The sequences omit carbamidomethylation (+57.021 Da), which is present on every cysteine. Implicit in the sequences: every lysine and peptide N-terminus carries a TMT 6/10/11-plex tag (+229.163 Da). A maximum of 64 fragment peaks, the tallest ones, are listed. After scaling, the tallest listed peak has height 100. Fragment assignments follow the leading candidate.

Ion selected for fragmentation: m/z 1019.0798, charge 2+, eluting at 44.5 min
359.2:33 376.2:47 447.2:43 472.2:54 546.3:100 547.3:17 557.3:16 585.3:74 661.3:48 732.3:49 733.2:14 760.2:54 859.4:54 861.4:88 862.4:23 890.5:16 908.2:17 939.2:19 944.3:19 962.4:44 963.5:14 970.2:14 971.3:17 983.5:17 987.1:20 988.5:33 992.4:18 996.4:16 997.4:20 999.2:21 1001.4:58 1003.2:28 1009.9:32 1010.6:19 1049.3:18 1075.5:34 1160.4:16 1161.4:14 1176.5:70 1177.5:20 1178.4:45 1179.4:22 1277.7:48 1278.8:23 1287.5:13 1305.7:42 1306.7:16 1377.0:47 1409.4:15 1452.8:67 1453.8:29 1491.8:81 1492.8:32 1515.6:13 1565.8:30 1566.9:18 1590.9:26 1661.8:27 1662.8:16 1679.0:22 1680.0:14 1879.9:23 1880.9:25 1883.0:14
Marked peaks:
y1 +K: 376.2
y2 +A: 447.2
y3 +V: 546.3
y4 +D: 661.3
y6 +VV: 859.4
y7 +E: 988.5
y8 +S: 1075.5
y9 +T: 1176.5
y10 +E: 1305.7
y11 +F: 1452.8
y12 +L: 1565.8
y13 +L: 1679.0
b1 +E: 359.2
b2 +L: 472.2
b3 +L: 585.3
b4 +F: 732.3
b5 +E: 861.4
b6 +T: 962.4
b8 +SE: 1178.4
b9 +V: 1277.7
b11 +VD: 1491.8
b12 +V: 1590.9
b13 +A: 1661.8
a3: 557.3
p-H2O++: 1009.9
y3 isotope: 547.3
b4 isotope: 733.2
b5 isotope: 862.4
b6 isotope: 963.5
y9 isotope: 1177.5
b8 isotope: 1179.4
b9 isotope: 1278.8
y10 isotope: 1306.7
y11 isotope: 1453.8
b11 isotope: 1492.8
y12 isotope: 1566.9
b13 isotope: 1662.8
y13 isotope: 1680.0
Putative peptide: ELLFETSEVVDVAK (99%)
Chemical formula: C87[13C]8H155N17[15N]2O29 | Precursor mass error: +0.2 ppm | Explained intensity: 72% | Measured neutral mass: 2036.145 Da | Order not fixed by the main ion series: none

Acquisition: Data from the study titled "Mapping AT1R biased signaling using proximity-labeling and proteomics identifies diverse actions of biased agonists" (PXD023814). Source organism: Homo sapiens. Experimental condition: material: cells (streptavidin-enriched proximity-labeled proteins); genotype: doxycycline-inducible AT1R-APEX overexpression; extract: biotin-streptavidin enrichment; method: TMT multiplexed labeling, Orbitrap. Proteins were cut into peptides with trypsin. Fragmentation used: CID. Fragment m/z values are accurate only to about 0.5.